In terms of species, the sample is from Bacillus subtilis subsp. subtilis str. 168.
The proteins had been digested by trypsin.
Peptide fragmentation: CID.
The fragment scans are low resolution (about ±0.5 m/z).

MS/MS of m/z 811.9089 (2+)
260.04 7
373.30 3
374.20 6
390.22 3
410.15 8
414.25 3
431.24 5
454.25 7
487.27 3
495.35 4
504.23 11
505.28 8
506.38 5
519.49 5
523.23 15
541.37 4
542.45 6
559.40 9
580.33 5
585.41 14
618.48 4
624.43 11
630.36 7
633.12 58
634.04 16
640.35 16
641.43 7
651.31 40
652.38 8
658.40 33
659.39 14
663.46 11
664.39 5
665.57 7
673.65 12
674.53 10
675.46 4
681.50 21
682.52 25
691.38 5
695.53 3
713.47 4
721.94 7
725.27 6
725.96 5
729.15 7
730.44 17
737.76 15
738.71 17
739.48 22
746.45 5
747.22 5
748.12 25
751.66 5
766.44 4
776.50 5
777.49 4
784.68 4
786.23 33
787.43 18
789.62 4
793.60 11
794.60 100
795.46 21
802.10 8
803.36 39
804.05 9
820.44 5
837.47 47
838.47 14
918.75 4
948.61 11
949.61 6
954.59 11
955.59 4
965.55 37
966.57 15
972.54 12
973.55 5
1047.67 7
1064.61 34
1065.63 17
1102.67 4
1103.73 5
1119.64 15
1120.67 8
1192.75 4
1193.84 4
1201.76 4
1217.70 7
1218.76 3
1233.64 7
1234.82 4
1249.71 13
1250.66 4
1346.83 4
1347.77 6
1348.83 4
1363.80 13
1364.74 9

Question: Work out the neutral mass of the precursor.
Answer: The calculation (m/z − 1.00728) × 2 returns 1621.803 Da.

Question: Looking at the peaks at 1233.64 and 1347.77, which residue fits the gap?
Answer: The distance between the peaks is 114.13, which fits the residue mass of asparagine (N), 114.04.

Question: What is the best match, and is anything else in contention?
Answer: MQNGKVKWFNNEK
Confidence: very high, 99%

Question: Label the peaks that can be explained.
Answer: 373.30 is y3-NH3 | 374.20 is b3 | 390.22 is y3 | 414.25 is b4-NH3 | 431.24 is b4 | 487.27 is y4-NH3 | 504.23 is y4 | 541.37 is b5-H2O | 559.40 is b5 | 630.36 is a6 | 640.35 is b6-H2O | 651.31 is y5 | 652.38 is y5+i | 658.40 is b6 | 659.39 is b6+i | 682.52 is y11^2 | 746.45 is y12^2 | 803.36 is p-H2O^2 | 820.44 is y6-NH3 | 837.47 is y6 | 838.47 is y6+i | 948.61 is y7-NH3 | 949.61 is y7-NH3+i | 954.59 is b8-H2O | 965.55 is y7 | 966.57 is y7+i | 972.54 is b8 | 973.55 is b8+i | 1047.67 is y8-NH3 | 1064.61 is y8 | 1065.63 is y8+i | 1102.67 is b9-NH3 | 1119.64 is b9 | 1120.67 is b9+i | 1192.75 is y9 | 1233.64 is b10 | 1234.82 is b10+i | 1249.71 is y10 | 1250.66 is y10+i | 1346.83 is y11-NH3 | 1347.77 is b11 | 1348.83 is b11+i | 1363.80 is y11 | 1364.74 is y11+i

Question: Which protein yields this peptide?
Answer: Cold shock protein CspD (cspD, P51777), residues 1 to 13.

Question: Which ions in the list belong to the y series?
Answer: y3, y4, y5, y6, y7, y8, y9, y10, y11 and y12.

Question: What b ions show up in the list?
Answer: b3, b4, b5, b6, b8, b9, b10 and b11.